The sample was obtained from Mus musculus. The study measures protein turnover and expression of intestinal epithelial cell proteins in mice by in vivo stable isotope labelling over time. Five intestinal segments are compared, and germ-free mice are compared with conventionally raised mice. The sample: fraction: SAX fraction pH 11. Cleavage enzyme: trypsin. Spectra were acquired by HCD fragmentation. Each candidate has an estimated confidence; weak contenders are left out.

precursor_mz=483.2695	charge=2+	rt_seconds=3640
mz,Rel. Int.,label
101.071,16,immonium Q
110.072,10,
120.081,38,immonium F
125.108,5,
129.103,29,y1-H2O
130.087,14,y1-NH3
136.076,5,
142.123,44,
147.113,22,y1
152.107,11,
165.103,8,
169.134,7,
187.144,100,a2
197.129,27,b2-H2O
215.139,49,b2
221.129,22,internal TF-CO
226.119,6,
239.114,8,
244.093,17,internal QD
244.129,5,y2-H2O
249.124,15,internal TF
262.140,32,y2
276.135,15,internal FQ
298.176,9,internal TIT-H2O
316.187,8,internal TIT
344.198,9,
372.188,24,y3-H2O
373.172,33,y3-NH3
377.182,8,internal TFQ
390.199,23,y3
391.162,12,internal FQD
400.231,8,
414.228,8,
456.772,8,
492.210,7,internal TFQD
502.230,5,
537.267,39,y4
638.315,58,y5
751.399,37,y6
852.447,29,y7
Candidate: ITITFQDK
Certainty: firm
Modified residues: none; Chemical formula: C44H72N10O14; Calculated mass: 964.5229 Da; Precursor error: +1.6 ppm; Matched intensity: 83%; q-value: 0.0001; Organism: Mus musculus; Order taken from the database: none